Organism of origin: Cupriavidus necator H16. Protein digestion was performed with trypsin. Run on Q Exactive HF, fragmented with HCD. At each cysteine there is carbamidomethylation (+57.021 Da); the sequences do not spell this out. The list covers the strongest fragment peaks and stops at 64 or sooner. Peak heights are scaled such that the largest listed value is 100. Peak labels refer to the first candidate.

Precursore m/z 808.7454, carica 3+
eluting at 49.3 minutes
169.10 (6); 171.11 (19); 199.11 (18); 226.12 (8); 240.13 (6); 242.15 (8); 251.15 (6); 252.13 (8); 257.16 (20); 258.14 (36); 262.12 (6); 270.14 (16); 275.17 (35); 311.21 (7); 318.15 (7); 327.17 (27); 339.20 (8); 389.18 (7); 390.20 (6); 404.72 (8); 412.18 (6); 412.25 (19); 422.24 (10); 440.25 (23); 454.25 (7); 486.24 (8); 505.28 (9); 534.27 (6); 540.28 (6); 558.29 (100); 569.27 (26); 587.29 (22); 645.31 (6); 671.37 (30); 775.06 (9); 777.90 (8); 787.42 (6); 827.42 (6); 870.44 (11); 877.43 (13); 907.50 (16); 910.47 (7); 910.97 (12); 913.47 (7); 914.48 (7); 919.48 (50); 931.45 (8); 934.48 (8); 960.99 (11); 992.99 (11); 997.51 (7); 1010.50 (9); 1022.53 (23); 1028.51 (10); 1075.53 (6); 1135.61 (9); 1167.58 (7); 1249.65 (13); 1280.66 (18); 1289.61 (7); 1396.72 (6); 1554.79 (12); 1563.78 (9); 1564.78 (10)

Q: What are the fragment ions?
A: {"275.17": "y2+", "390.20": "y3+", "558.29": "y5+", "671.37": "y6+", "404.72": "y7++", "907.50": "y8+", "454.25": "y8++", "1022.53": "y9+", "1135.61": "y10+", "1249.65": "y11+", "1396.72": "y12+", "1554.79": "y14+", "777.90": "y14++", "919.48": "y17++", "992.99": "y18++", "775.06": "y22+++", "199.11": "b2+", "270.14": "b3+", "327.17": "b4+", "440.25": "b5+", "587.29": "b6+", "870.44": "b9+", "1028.51": "b11+", "1289.61": "b13+", "877.43": "b17++", "1075.53": "b21++", "257.16": "y2-H2O+", "258.14": "y2-NH3+", "540.28": "y5-H2O+", "910.47": "y17-H2O++", "910.97": "y17-NH3++", "960.99": "y18-CH4SO++", "252.13": "b3-H2O+", "422.24": "b5-H2O+", "569.27": "b6-H2O+", "1010.50": "b11-H2O+", "171.11": "a2+", "242.15": "a3+", "412.25": "a5+", "787.42": "parent-CH4SO+++", "169.10": "internal PA", "226.12": "internal PAG", "251.15": "internal HL", "262.12": "internal FN", "318.15": "internal GIM(+15.99)", "339.20": "internal PAGI", "389.18": "internal AGIM(+15.99)", "412.18": "internal PADQ", "486.24": "internal PAGIM(+15.99)"}

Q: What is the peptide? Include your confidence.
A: TPAGIM(+15.99)PSVGTFNLDVHLPADQK 0.98